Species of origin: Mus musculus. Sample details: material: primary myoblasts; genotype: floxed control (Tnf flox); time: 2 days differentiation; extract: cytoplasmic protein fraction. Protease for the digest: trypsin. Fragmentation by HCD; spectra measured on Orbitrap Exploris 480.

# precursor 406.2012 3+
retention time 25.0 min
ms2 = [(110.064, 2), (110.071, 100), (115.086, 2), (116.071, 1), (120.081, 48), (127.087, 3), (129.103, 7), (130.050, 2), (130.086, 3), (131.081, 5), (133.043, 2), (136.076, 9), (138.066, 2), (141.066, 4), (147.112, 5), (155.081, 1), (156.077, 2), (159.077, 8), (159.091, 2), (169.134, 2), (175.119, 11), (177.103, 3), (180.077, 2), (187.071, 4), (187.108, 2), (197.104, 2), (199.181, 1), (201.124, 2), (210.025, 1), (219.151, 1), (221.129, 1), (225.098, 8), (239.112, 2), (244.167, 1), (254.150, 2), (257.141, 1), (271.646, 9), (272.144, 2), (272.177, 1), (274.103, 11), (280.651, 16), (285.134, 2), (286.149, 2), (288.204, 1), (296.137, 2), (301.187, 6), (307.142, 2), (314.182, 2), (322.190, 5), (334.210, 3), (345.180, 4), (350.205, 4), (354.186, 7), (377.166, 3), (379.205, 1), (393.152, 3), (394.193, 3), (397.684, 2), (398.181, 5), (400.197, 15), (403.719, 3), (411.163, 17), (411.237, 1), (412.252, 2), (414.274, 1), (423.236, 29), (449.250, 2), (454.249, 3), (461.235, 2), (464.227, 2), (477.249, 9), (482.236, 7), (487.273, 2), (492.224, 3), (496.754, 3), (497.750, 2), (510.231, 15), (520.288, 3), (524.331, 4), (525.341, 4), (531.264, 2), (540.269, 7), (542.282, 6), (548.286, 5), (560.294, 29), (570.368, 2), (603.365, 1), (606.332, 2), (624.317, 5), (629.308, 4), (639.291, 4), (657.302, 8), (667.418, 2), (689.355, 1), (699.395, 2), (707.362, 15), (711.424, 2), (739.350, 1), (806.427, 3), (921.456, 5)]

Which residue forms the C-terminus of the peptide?
R, that is, arginine.

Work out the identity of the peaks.
y1 at 175.119; y2 at 322.190; y3 at 423.236; y4 at 560.294; y4(2+) at 280.651; y5 at 707.362; y5(2+) at 354.186; y6 at 806.427; y6(2+) at 403.719; y7 at 921.456; y7(2+) at 461.235; y8(2+) at 496.754; y9(2+) at 540.269; b2 at 225.098; b3 at 296.137; b4 at 411.163; b5 at 510.231; b6 at 657.302; b7(2+) at 397.684; y4-H2O at 542.282; y4-H2O(2+) at 271.646; y5-H2O at 689.355; y5-H2O(2+) at 345.180; y9-H2O(2+) at 531.264; b4-H2O at 393.152; b5-H2O at 492.224; b6-H2O at 639.291; a2 at 197.104; a5 at 482.236; a6 at 629.308; parent-H2O(3+) at 400.197; int(SA-CO) at 131.081; int(SA-H2O) at 141.066; int(SA) at 159.077; int(AD) at 187.071; int(HT) at 239.112; int(FH-CO) at 257.141; int(SAD) at 274.103; int(FH) at 285.134; Imm-H at 110.071; Imm-F at 120.081

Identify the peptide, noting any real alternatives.
HSADVFHTFR
Conf.: 0.99